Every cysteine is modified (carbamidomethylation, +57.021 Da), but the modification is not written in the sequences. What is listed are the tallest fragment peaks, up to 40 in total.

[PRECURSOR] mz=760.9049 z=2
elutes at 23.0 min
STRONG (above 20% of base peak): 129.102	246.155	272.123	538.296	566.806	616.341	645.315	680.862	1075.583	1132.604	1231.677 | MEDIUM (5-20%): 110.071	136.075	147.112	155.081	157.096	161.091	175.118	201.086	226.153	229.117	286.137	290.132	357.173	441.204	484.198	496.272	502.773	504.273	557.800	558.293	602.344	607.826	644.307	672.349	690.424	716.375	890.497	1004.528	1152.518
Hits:
  KPLHTIAENAGVEAA, very high, 99%
Formula: C66H109N19O22 | Precursor mass error: -2.8 ppm | Intensity explained: 65% | Backbone bonds with an ion: 9 of 14 | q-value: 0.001 | From protein: 60 kDa heat shock protein, mitochondrial-like (LOC116296731, A0A6P8HZE9) | Residues: 483-497 | Peptide ends: one end was not made by the enzyme | Residues the ladder does not order: K1-P2, L3-I6, A7-E8
Peak labels:
566.806  b11++
616.341  b12++
1132.604  b11
680.862  b13++
129.102  int(GV-CO)
1231.677  b12
538.296  b10++
1075.583  b10
272.123  y3-H2O
229.117  int(VE)
557.800  b11-H2O++
558.293  b11-NH3++
502.773  b9++
157.096  int(GV)
161.091  y2
890.497  b8
357.173  int(AGVE)
110.071  immonium H
286.137  int(GVE)
690.424  b6
226.153  b2
201.086  int(AE)
716.375  b14++
607.826  b12-NH3++
672.349  b13-NH3++
290.132  y3

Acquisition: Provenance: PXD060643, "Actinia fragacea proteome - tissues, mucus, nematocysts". Sample source (organism): Actinia fragacea. The sample: extract: SDT buffer protein extract, trypsin digest. enzyme=trypsin. Data acquired on Q Exactive HF.